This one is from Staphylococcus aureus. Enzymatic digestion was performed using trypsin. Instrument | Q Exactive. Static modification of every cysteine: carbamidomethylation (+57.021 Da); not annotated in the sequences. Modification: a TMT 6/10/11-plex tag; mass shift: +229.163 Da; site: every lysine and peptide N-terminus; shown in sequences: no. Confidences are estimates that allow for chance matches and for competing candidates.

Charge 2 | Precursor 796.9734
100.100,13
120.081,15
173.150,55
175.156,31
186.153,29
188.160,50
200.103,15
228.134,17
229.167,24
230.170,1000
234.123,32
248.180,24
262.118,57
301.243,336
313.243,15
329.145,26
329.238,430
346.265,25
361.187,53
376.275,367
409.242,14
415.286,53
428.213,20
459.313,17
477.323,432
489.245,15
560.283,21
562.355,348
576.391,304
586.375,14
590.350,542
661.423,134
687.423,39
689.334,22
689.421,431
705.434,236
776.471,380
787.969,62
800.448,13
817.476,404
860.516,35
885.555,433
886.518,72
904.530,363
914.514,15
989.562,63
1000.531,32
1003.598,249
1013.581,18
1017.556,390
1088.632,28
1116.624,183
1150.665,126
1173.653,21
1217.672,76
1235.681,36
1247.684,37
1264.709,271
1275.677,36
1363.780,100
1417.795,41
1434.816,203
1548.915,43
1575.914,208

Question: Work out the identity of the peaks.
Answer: 230.170 is cleaved tag, 590.350 is b3, 477.323 is y2, 689.421 is b4, 329.238 is b1, 817.476 is b5, 1017.556 is b7, 776.471 is y5, 376.275 is y1, 904.530 is y6, 562.355 is a3, 301.243 is a1, 576.391 is y3, 1264.709 is y9, 1003.598 is y7, 705.434 is y4, 1116.624 is b8, 661.423 is a4, 1150.665 is y8, 1217.672 is b9, 886.518 is y6-H2O, 989.562 is a7, 787.969 is precursor-H2O++, 262.118 is internal NF, 361.187 is internal NFV, 415.286 is a2, 687.423 is y4-H2O, 1247.684 is y9-NH3, 234.123 is internal NF-CO, 1000.531 is b7-NH3, 1088.632 is a8, 329.145 is internal QAE, 428.213 is internal VQAE, 228.134 is internal VQ, 459.313 is y2-H2O, 489.245 is internal NFVQ, 200.103 is internal QA, 120.081 is imm. F, 800.448 is b5-NH3

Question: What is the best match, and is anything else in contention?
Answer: VNFVQAEVTK
Chance of being right: 0.99
Other candidates: -